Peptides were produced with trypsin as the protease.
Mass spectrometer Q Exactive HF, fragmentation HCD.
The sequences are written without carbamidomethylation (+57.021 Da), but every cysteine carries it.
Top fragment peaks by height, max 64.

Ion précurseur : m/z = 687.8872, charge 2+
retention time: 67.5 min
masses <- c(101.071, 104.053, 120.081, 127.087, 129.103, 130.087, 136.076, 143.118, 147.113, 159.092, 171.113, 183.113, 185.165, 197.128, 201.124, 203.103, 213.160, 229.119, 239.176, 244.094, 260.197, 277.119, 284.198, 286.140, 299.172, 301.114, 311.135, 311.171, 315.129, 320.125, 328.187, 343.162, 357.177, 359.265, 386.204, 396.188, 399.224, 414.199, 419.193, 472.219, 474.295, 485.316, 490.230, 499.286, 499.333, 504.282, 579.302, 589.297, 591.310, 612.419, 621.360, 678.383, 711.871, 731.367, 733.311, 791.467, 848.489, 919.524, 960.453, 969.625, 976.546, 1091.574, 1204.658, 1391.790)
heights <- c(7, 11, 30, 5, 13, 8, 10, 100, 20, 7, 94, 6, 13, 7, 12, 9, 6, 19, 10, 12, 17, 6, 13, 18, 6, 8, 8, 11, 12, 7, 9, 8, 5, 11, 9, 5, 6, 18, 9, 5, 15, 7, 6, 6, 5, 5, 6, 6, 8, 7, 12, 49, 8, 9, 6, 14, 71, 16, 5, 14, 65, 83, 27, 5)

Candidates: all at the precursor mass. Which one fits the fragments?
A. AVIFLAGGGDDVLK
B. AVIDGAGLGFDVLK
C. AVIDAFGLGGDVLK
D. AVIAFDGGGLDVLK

The answer is B, AVIDGAGLGFDVLK. Matching the b and y ions to the spectrum gives 8 for A, 15 for B, 10 for C and 9 for D.

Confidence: 99%
Assignments: y1 = 147.113, y2 = 260.197, y3 = 359.265, y4 = 474.295, y5 = 621.360, y6 = 678.383, y7 = 791.467, y8 = 848.489, y9 = 919.524, y10 = 976.546, y11 = 1091.574, y12 = 1204.658, b2 = 171.113, b3 = 284.198, b4 = 399.224, y1-H2O = 129.103, y1-NH3 = 130.087, a2 = 143.118, internal-VI-CO = 185.165, internal-ID-CO = 201.124, internal-VI = 213.160, internal-ID = 229.119, internal-DGA = 244.094, internal-IDG = 286.140, internal-GAGL = 299.172, internal-DGAG = 301.114, internal-GFD = 320.125, internal-VID = 328.187, internal-IDGA = 357.177, internal-GFDV = 419.193, immonium F = 120.081